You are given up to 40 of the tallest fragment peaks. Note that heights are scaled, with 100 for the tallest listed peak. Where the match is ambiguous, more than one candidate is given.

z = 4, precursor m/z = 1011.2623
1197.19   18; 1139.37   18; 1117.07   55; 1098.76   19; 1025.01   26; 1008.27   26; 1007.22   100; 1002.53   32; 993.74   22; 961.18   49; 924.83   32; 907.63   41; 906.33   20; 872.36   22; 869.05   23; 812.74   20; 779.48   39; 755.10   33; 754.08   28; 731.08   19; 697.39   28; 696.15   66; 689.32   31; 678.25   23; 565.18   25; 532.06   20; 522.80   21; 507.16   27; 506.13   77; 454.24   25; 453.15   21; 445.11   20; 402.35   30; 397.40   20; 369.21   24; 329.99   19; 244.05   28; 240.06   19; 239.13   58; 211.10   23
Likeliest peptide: HTVDNEPLSSLEDLTDEVKALIDIENEDKTLYVQR
How sure: 0.99
Alternatives: n/a
Molecular formula: C174H281N45O65; Precursor error: +3.3 ppm; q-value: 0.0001; Source protein: Iron-sulfur cluster assembly protein SufD (sufD, O32165); Position in protein: 62-96; Organism: Bacillus subtilis; Residues whose order the peaks leave open: H1-T2, V3-D4, N5-E6, S9-V18, K19-D28, T30-L31, V33-R35
Interpreted peaks: {"a2": 211.10, "b2": 239.13, "b7++": 397.40, "y3": 402.35, "b4": 453.15, "y4": 565.18, "y5 or b6-H2O": 678.25, "b6": 696.15, "y6": 779.48, "b8": 906.33, "y7": 907.63, "y17++": 1025.01}

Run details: The material is from Bacillus subtilis subsp. subtilis NCIB 3610 = ATCC 6051 = DSM 10. Conditions of this sample: strain: NCIB 3610; material: pellicle biofilm cells; time: 32 h. Proteolytic enzyme: trypsin. Dissociation method: HCD. Fragment masses are of low resolution, good to about 0.5 m/z.